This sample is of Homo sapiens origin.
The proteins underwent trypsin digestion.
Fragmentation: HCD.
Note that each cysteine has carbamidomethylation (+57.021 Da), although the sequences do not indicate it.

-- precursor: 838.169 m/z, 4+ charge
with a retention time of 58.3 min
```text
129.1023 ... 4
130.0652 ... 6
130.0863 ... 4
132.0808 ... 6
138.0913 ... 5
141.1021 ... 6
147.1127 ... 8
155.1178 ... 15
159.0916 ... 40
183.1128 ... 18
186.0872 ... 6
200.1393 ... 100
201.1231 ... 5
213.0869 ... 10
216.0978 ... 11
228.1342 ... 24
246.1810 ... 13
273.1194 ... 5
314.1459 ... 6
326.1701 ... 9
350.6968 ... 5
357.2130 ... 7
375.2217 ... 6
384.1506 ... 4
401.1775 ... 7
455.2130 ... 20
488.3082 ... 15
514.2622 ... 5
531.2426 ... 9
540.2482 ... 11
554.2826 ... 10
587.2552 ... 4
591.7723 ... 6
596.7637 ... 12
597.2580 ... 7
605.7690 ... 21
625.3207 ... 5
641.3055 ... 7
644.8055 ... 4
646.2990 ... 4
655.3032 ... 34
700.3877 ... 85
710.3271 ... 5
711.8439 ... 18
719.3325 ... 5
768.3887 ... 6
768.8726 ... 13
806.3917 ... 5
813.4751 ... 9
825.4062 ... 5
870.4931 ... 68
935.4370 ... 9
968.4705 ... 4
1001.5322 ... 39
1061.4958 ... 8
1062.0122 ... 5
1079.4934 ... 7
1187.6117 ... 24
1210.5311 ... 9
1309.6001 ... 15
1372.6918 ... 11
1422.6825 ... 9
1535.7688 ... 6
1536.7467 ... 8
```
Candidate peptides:
* NLPGGAWHSIEGSMVILSQGQWMGLPDLEVK (confidence 90%)
Chemical formula: C150H233N39O44S2 | Calculated monoisotopic mass: 3348.6635 Da | Matched intensity: 70% | Protein match: Oxidative stress-induced growth inhibitor 1 (OSGIN1, Q9UJX0) | Location: 125-155 | Taxon: Homo sapiens | Precursor neutral mass: 3348.647 Da
Matched peaks:
  129.1023 y1-H2O
  130.0863 y1-NH3
  147.1127 y1
  159.0916 W immonium
  183.1128 internal-SI-H2O
  186.0872 internal-QG
  200.1393 a2
  201.1231 internal-SI
  213.0869 internal-PD
  216.0978 internal-SQ
  228.1342 b2
  246.1810 y2
  273.1194 internal-SQG
  314.1459 internal-QGQ
  326.1701 internal-LPD
  350.6968 y6 2+
  357.2130 y3-H2O
  375.2217 y3
  401.1775 internal-SQGQ
  455.2130 internal-PDLE
  488.3082 y4
  554.2826 internal-PDLEV
  644.8055 b13-H2O 2+
  700.3877 y6
  710.3271 b14-H2O 2+
  719.3325 b14 2+
  768.8726 b15 2+
  813.4751 y7
  825.4062 b16 2+
  870.4931 y8
  1001.5322 y9
  1187.6117 y10
  1372.6918 y12
  1422.6825 b27-H2O 2+